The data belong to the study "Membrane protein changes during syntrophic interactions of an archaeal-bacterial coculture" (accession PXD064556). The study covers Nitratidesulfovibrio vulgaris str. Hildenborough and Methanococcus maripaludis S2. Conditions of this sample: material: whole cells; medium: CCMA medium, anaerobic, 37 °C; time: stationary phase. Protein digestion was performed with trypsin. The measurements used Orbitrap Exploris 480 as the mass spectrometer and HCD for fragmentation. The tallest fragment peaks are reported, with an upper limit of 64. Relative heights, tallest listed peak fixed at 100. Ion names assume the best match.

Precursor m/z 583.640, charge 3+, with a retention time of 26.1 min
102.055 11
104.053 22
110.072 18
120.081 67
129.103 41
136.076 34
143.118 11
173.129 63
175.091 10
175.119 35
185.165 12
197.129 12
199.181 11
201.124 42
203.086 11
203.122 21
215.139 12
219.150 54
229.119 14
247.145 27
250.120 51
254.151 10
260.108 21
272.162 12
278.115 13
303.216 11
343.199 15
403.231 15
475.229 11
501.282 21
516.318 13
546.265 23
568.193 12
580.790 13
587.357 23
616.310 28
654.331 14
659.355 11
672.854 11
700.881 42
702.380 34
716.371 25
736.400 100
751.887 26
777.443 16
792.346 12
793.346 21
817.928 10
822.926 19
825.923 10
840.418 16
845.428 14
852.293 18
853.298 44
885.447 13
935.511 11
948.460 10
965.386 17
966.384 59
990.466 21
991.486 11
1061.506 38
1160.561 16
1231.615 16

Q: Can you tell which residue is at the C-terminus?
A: R, that is, arginine.

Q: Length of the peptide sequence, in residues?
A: It has 16 residues.

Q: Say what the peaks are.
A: y14++ 736.40, a2 250.12, y13++ 700.88, y1 175.12, y6 702.38, imm. Y 136.08, y5 587.36, b2-H2O 260.11, y3 403.23, b2 278.12, y4 516.32, internal TAV 272.16, imm. E 102.06, b9 948.46, y15++ 817.93, internal TAV-H2O 254.15

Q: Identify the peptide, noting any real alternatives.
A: NYAGVRDTAVDALVER (firm, 99%)

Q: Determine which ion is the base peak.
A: The peak at m/z 736.400 is y14++: the last 14 residues (AGVRDTAVDALVER), charge 2+.

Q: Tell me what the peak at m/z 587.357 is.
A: The peak at m/z 587.357 is the ion y5, which here means the last 5 residues (ALVER), charge 1+.

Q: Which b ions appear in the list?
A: b2 and b9.